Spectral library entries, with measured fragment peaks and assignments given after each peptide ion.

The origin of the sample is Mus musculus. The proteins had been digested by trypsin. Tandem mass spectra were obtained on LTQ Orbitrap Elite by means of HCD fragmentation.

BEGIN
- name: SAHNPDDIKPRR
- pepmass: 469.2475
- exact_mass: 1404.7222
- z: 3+
#Ion m/z  rel_int  label
129.103  62
131.071  5
131.081  22  a_2
138.066  3
159.076  8  b_2
159.091  3
175.119  39  y_1
207.089  12
209.104  10  internal-AH
212.041  3
215.103  3
224.114  4  internal-HN-CO
235.084  5
252.109  50  internal-HN
262.152  7
272.172  4
278.126  17  b_3-H2O
278.688  7  y_4 2+
296.136  33  b_3
326.720  3  y_5-NH3 2+
327.215  3
328.114  9  internal-PDD
335.230  84  y_5 2+
359.169  3
365.157  3
376.195  7
382.184  6  a_4
392.744  38  y_6 2+
410.178  21  b_4
410.887  4
411.252  11  y_3-NH3
416.559  51  y_10 3+
428.274  36  y_3
440.239  7  y_11 3+
443.895  6
447.232  19
450.256  7  y_7 2+
451.570  6
463.575  7  precursor-NH3 3+
464.190  5  internal-HNPD
490.271  13  y_8-NH3 2+
498.784  100  y_8 2+
513.350  3
535.248  3
538.786  9
546.796  3  y_9-H2O 2+
547.293  24  y_9-NH3 2+
555.805  77  y_9 2+
561.286  3
562.258  36
579.215  11
624.337  24  y_10 2+
652.266  3
653.260  7
661.325  7
662.343  3
677.326  9
698.382  7
723.311  9
737.287  9  b_7
772.420  4
822.455  3
840.457  3
976.430  3
END
Estimated probability: 0.99

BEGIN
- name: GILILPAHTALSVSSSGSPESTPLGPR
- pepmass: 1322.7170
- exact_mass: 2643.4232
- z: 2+
#Ion m/z  rel_int  label
129.102  8
134.993  5
143.118  6  a_2
160.042  5
171.112  14  b_2
176.020  9
178.053  28
194.030  5
199.180  6  internal-IL-CO
203.019  19
210.025  22
212.040  9
227.175  7  internal-IL
239.174  10
260.040  6
284.196  100  b_3
306.155  7  internal-PAH
329.193  6  y_3
352.258  7
369.285  24  a_4
389.184  5
397.280  67  b_4
407.203  6  internal-PAHT
414.053  5
460.230  5
478.240  7  internal-PAHTA
482.369  10  a_5
510.363  12  b_5
522.296  5
539.330  17  y_5
591.325  11  internal-PAHTAL
629.343  5
631.337  5
727.408  12  y_7
759.413  7
777.404  5
815.510  9  b_8
916.562  7  b_9
929.981  5
953.503  16  y_9
974.988  5  y_20-H2O 2+
983.993  8  y_20 2+
987.601  7  b_10
1059.035  8  y_22-H2O 2+
1059.532  12  y_22-NH3 2+
1068.039  26  y_22 2+
1097.555  7  y_11
1100.689  8  b_11
1124.578  10  y_23 2+
1184.591  7  y_12
1257.675  8
1271.616  9  y_13
1313.727  10
1314.214  19  precursor-NH3 2+
1358.652  24  y_14
1457.719  8  y_15
1544.751  21  y_16
1657.838  11  y_17
1728.875  15  y_18
1829.917  16  y_19
1966.984  6  y_20
2135.001  33
2137.056  22
2138.030  5
END
Estimated probability: 0.99

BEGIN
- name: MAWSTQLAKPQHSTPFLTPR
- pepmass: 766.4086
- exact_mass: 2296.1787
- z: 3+
#Ion m/z  rel_int  label
120.083  11  imm F
129.104  42
130.067  10
133.088  19
134.995  11
136.078  9
147.115  7
159.094  100  imm W
160.045  8
175.092  22  a_2
175.121  12  y_1
176.023  9
178.055  26
187.089  7
194.033  6
197.132  6  internal-LT-H2O
200.142  8  internal-AK
200.989  8
201.126  9
203.023  9
203.088  14  b_2
210.028  28
212.043  14
215.142  7  internal-LT
216.101  9
226.121  6  internal-PQ
227.069  11
230.115  8  internal-TQ
242.153  6  internal-QL
243.135  6
258.127  8  internal-AW
259.095  6
272.176  9  y_2
274.122  6  internal-WS
317.149  7  internal-STQ
343.202  7  internal-TQL
358.167  8
389.169  16  b_3
476.201  8  b_4
528.291  9  y_9 2+
584.307  8
640.849  21  y_11 2+
659.356  9
704.899  14  y_12 2+
730.435  43  y_6
734.889  6
740.418  12  y_13 2+
787.461  6
796.960  16  y_14 2+
831.480  16  y_7
852.480  14  y_15-NH3 2+
860.985  8  y_15 2+
911.515  18  y_16 2+
918.515  22  y_8
929.012  7
946.529  7
955.029  31  y_17 2+
1020.485  13
1048.070  9  y_18 2+
1048.576  13  y_18 2+ 13C
1055.585  9  y_9
1077.512  6
1167.611  13
1280.692  49  y_11
END
Estimated probability: 0.99

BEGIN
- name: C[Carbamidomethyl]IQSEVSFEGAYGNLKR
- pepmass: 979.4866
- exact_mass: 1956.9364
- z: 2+
#Ion m/z  rel_int  label
120.082  5  imm F
129.104  23
131.071  6
133.045  10  a_1
133.088  10
134.995  12
136.077  5  imm Y
147.114  5
153.005  5
155.119  5
159.093  5
160.045  12
175.121  26  y_1
176.022  13
178.056  42
183.117  6
194.033  9
198.090  5  internal-QS-H2O
203.022  13
210.028  35
212.043  20
216.101  10  internal-QS
229.103  7
242.154  6  internal-IQ
244.169  10
246.130  100  a_2
260.045  8
274.126  47  b_2
291.153  9
303.218  8  y_2
327.134  9  internal-QSE-H2O
345.144  11  internal-QSE
385.162  5  b_3-NH3
402.186  43  b_3
444.214  6  internal-QSEV
471.205  8  b_4-H2O
472.199  5
489.221  10  b_4
587.370  18  y_5
600.248  19  b_5-H2O
618.263  14  b_5
635.323  8
717.331  9  b_6
750.438  18  y_6
771.904  10
821.476  7  y_7
833.923  6  y_15-H2O 2+
834.424  16
842.931  11  y_15 2+
864.466  8
864.956  7
878.497  46  y_8
944.546  6
970.978  10  precursor-NH3 2+
1007.540  27  y_9
1107.597  7
1154.609  28  y_10
1241.645  76  y_11
1294.765  6
1340.715  35  y_12
1469.754  15  y_13
1556.790  29  y_14
1667.822  7  y_15-NH3
1684.849  10  y_15
END
Estimated probability: 0.90